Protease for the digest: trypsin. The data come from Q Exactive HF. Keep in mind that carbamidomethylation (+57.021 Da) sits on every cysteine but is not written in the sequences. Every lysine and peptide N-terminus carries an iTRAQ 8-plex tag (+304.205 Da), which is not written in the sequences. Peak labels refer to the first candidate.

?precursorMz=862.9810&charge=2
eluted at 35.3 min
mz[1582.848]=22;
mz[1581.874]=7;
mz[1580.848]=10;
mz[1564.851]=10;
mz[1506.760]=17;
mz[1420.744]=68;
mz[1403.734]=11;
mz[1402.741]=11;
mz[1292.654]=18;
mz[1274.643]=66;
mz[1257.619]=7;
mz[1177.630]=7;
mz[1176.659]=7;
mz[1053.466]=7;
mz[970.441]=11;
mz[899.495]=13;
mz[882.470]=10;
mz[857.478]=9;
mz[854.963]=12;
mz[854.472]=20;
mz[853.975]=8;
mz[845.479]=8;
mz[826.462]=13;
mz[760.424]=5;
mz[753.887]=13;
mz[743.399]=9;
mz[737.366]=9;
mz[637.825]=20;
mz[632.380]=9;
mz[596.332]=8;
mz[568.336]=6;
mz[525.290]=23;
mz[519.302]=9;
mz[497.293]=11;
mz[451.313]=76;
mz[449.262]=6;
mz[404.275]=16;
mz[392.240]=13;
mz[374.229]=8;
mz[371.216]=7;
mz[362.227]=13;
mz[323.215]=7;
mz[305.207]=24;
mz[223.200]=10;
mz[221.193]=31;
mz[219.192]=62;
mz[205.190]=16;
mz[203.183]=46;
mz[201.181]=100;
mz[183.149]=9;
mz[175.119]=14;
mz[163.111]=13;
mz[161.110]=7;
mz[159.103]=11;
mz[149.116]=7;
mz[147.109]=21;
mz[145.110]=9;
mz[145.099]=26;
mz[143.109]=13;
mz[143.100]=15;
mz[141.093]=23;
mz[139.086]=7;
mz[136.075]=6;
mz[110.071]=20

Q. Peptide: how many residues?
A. 9 residues.

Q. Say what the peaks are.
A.
ion	m/z
imm Y	136.075
b1+	392.240
b2+	449.262
y1+	451.313
a3+	568.336
b3+	596.332
b8++	637.825
b4+	743.399
y4+	826.462
prec-H2O++	853.975
prec-NH3++	854.472
b5-NH3+	882.470
b5+	899.495
b8-NH3+	1257.619
b8+	1274.643

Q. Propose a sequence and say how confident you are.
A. SGFFRPYDK (prob. 0.98)

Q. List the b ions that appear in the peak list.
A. b1, b2, b3, b4, b5 and b8.

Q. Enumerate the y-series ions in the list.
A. y1 and y4.

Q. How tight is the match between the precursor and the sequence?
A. Computed m/z 862.9826, giving -1.9 ppm error.

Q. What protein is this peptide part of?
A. Laminin subunit alpha (C7M84_002668, A0A423TQC0), residues 244 to 252.